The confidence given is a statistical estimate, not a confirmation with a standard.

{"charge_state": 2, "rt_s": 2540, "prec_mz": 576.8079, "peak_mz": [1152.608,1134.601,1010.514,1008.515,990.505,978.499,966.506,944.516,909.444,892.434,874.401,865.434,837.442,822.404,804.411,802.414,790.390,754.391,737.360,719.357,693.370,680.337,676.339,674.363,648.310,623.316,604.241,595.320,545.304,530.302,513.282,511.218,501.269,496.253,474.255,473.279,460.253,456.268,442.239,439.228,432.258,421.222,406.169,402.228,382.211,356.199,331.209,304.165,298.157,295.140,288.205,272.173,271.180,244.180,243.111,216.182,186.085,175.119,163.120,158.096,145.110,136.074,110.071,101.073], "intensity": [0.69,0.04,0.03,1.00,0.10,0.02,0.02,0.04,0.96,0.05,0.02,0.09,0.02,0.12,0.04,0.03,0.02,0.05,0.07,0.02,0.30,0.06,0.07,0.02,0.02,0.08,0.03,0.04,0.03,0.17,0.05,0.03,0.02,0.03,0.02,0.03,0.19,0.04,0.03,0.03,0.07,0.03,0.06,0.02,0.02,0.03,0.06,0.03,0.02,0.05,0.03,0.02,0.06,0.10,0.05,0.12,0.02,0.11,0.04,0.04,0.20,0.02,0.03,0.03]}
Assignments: y1 175.119; y2 288.205; y4 473.279; y5 530.302; y6 693.370; y7 822.404; y8 909.444; b1 244.180; b2 331.209; b3 460.253; b4 623.316; b5 680.337; b6 737.360; b8 978.499; y2-NH3 271.180; y5-NH3 513.282; y6-NH3 676.339; y7-H2O 804.411; b3-H2O 442.239; b6-H2O 719.357; a1 216.182; a3 432.258; a4 595.320; precursor 1152.608; GGQ internal 243.111; YGGQ internal 406.169; Imm-Y 136.074; cleaved tag 145.110
Best candidate: [+144.1021]-VSEYGGQLR
Confidence: 99%
Modified residues: an iTRAQ 4-plex tag on the N-terminus | Chemical formula: C47[13C]3H81N14[15N]O16 | Theoretical neutral mass: 1151.6057 Da | Precursor error: -3.8 ppm | Bond coverage: 8 of 8 | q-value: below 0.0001 | Source protein: Small ribosomal subunit protein uS4 (rpsD, B5EM98) | Measured neutral mass: 1151.601 Da | Order not shown by the fragments: none

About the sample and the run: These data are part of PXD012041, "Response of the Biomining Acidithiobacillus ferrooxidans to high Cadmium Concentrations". Organism: Acidithiobacillus ferrooxidans ATCC 53993. Enzyme used for proteolysis: trypsin. Instrument for these spectra: TripleTOF 5600.